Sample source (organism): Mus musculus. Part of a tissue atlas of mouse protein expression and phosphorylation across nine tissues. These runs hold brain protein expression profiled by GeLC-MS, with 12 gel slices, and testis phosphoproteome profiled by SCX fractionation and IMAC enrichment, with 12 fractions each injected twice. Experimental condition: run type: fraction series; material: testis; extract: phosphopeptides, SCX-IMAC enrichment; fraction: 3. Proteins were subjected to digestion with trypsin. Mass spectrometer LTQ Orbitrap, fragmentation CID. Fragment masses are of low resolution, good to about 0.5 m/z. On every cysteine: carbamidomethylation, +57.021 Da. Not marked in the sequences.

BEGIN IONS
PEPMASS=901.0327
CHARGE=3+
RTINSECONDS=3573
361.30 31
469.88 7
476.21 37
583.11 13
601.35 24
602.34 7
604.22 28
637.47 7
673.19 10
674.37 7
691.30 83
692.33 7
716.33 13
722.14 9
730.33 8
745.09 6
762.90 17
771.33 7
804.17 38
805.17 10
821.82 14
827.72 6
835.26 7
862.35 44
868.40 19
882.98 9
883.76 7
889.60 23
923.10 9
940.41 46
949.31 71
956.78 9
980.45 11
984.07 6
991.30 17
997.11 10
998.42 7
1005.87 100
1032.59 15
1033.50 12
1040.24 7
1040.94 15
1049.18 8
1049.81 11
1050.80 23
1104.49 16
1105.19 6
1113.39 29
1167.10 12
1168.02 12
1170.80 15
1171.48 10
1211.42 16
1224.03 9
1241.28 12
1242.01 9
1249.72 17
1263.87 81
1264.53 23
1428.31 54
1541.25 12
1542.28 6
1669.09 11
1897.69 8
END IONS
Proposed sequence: EEENVDS(+79.97)DDEGELQDLLSQDWR [very strong, 99%]
Modified residues: phosphorylation on S7; Intensity explained: 70%; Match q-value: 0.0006; Neutral mass: 2700.076 Da; Residues the ladder does not order: E1-V5, S7-D8, D9-E10, G11-E12, D15-L16
Labelled peaks: 361.30 [y2]; 476.21 [y3]; 604.22 [y4]; 691.30 [y5]; 804.17 [y6]; 1032.59 [y8]; 637.47 [y10++]; 730.33 [y12++]; 1050.80 [y17++]; 716.33 [b6]; 998.42 [b8]; 1428.31 [b12]; 771.33 [b13++]; 835.26 [b14++]; 1897.69 [b16]; 949.31 [b16++]; 1005.87 [b17++]; 1049.81 [b18++]; 1170.80 [b20++]; 1263.87 [b21++]; 673.19 [y5-H2O]; 583.11 [b5-H2O]; 940.41 [b16-H2O++]; 956.78 [b17-H3PO4++]; 997.11 [b17-H2O++]; 1040.24 [b18-H2O++]; 1104.49 [b19-H2O++]; 601.35 [b5 or b11-H3PO4++]; 722.14 [b13-H3PO4++ or y12-NH3++]; 1113.39 [b9 or b19++]; 868.40 [p-H3PO4+++]; 692.33 [y5 M+1]; 805.17 [y6 M+1]; 1033.50 [y8 M+1]